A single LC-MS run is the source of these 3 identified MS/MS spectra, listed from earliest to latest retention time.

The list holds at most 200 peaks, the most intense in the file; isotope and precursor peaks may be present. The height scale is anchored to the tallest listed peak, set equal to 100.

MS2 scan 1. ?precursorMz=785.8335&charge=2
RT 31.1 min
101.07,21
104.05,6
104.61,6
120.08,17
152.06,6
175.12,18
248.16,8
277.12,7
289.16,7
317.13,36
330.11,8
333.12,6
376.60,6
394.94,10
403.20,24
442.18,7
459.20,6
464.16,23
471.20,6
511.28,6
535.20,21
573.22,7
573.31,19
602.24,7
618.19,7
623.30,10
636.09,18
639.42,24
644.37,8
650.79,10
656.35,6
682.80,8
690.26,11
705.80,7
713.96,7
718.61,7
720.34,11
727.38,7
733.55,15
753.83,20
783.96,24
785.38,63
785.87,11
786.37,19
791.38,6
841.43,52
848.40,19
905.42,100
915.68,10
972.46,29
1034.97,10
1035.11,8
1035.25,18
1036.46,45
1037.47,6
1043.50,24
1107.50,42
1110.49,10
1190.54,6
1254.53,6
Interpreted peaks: 175.12 [y1]; 289.16 [y2]; 403.20 [y3]; 573.31 [y5]; 720.34 [y6]; 791.38 [y7]; 848.40 [y8]; 905.42 [y9]; 1036.46 [y10]; 1107.50 [y11]; 1254.53 [y12]; 317.13 [b3]; 464.16 [b4]; 535.20 [b5]; 727.38 [y7-CH4SO]; 841.43 [y9-CH4SO]; 972.46 [y10-CH4SO]; 1043.50 [y11-CH4SO]; 1190.54 [y12-CH4SO]; 471.20 [b5-CH4SO]; 602.24 [b6-CH4SO]; 753.83 [precursor-CH4SO²⁺]; 333.12 [internal GQM(ox)]; 101.07 [Q immonium]; 104.05 [M immonium]; 1037.47 [y10 13C]
Rank 1: MGQM(ox)AMGGAM(ox)GINNR
Conf.: firm

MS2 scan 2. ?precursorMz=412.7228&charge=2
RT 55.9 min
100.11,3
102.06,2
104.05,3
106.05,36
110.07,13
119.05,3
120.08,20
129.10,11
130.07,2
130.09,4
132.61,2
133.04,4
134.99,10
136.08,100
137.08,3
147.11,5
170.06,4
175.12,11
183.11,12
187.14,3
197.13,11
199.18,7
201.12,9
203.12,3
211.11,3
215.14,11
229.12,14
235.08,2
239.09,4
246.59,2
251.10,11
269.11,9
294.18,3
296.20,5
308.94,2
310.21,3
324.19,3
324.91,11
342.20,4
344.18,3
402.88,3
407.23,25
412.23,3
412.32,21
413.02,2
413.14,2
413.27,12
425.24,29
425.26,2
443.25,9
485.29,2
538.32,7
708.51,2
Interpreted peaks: 106.05 [y1]; 269.11 [y2]; 229.12 [b2]; 342.20 [b3]; 443.25 [b4]; 251.10 [y2-H2O]; 211.11 [b2-H2O]; 324.19 [b3-H2O]; 425.24 [b4-H2O]; 538.32 [b5-H2O]; 102.06 [a1]; 201.12 [a2]; 187.14 [internal IT-CO]; 197.13 [internal IT-H2O]; 215.14 [internal IT]; 136.08 [Y immonium]; 137.08 [Y immonium 13C]
Rank 1: EVITIYS
Conf.: firm

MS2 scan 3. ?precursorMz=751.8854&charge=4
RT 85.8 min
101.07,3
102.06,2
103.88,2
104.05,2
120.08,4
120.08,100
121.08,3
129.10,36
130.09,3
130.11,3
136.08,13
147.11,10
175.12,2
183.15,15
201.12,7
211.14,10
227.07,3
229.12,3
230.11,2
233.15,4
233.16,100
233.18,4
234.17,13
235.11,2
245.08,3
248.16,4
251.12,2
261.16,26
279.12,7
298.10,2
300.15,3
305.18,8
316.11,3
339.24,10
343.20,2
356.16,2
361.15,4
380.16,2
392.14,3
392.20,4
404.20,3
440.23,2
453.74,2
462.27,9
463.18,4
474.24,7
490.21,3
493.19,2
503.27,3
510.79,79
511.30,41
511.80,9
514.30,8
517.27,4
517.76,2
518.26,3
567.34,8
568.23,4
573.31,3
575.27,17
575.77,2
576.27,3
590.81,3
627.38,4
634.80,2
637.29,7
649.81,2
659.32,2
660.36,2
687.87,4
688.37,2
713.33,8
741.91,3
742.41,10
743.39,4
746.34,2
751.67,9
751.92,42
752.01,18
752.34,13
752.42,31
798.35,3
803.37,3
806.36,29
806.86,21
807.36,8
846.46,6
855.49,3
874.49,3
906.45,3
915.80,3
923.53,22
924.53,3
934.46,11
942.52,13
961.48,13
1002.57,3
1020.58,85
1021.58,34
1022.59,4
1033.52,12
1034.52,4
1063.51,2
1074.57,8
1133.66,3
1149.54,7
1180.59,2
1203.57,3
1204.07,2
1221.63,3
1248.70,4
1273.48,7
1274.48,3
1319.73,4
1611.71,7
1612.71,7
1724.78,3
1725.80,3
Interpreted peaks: 147.11 [y1]; 248.16 [y2]; 923.53 [y8]; 462.27 [y8²⁺]; 1020.58 [y9]; 510.79 [y9²⁺]; 1133.66 [y10]; 567.34 [y10²⁺]; 1248.70 [y11]; 1319.73 [y12]; 1203.57 [y20²⁺]; 261.16 [b2]; 129.10 [y1-H2O]; 130.09 [y1-NH3]; 1002.57 [y9-H2O]; 233.16 [a2]; 183.15 [internal IP-CO]; 201.12 [internal LS]; 211.14 [internal IP]; 229.12 [internal DI]; 298.10 [internal EAD-H2O]; 300.15 [internal ADI]; 316.11 [internal EAD]; 339.24 [internal PLK]; 392.14 [internal DFE]; 463.18 [internal DFEA]; 568.23 [internal PC(cam)FY]; 573.31 [internal PPQHL]; 743.39 [internal PLKPC(cam)F]; 101.07 [Q immonium]; 102.06 [E immonium]; 120.08 [F immonium]; 136.08 [Y immonium]; 121.08 [F immonium 13C]; 130.11 [y1-H2O 13C]; 234.17 [a2 13C]; 511.30 [y9²⁺ 13C]; 511.80 [y9²⁺ 13C2]; 924.53 [y8 13C]; 1021.58 [y9 13C]; 1022.59 [y9 13C2]; 1204.07 [y20²⁺ 13C]
Rank 1: FIPLKPC(cam)FYQDFEADIPPQHLSLTK
Conf.: good

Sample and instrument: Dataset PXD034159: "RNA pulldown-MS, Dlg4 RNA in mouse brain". Organism of origin: Mus musculus. Recorded for this sample: material: brain lysate; extract: RNA pulldown eluate (biotin elution). The enzyme used for digestion was trypsin. Instrument = Q Exactive HF.